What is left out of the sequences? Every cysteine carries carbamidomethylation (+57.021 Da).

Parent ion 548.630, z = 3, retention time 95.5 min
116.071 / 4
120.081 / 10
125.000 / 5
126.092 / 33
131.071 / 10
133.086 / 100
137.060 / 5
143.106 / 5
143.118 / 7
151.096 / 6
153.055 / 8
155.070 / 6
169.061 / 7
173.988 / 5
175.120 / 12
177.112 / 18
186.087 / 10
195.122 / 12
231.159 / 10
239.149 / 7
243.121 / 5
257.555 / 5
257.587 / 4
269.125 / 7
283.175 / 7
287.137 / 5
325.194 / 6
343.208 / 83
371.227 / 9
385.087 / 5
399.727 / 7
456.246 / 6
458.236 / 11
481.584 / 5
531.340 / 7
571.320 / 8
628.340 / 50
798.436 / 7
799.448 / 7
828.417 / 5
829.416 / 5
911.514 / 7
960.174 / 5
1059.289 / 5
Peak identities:
175.120,y1+
343.208,y3+
458.236,y4+
571.320,y5+
628.340,y6+
798.436,y7+
399.727,y7++
186.087,b2+
287.137,b3+
169.061,b2-NH3+
269.125,b3-H2O+
828.417,b8-H2O+
829.416,b8-NH3+
456.246,internal K(+42.01)GLD
120.081,immonium F
126.092,immonium K(ac)-NH3
143.118,immonium K(ac)
Putative peptide: ANTFVAELK(+42.01)GLDPAR [high]
Mods: acetylation on K9
Monoisotopic mass: 1642.8679 Da
Bond coverage: 8 of 14
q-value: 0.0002
Source protein: Malate dehydrogenase, mitochondrial (Mdh2, P08249)
Position in protein: 177-191
Species: Mus musculus
Measured neutral mass: 1642.868 Da
Order not shown by the fragments: A1-N2, F4-L8, P13-A14

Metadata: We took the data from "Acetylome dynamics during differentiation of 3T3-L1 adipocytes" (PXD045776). The sample originates from Mus musculus. Recorded for this sample: strain: 3T3-L1; material: differentiating adipocyte cells; extract: acetyl-lysine peptide immunoaffinity enrichment. Digest: trypsin. Tandem mass spectra were obtained on Q Exactive HF.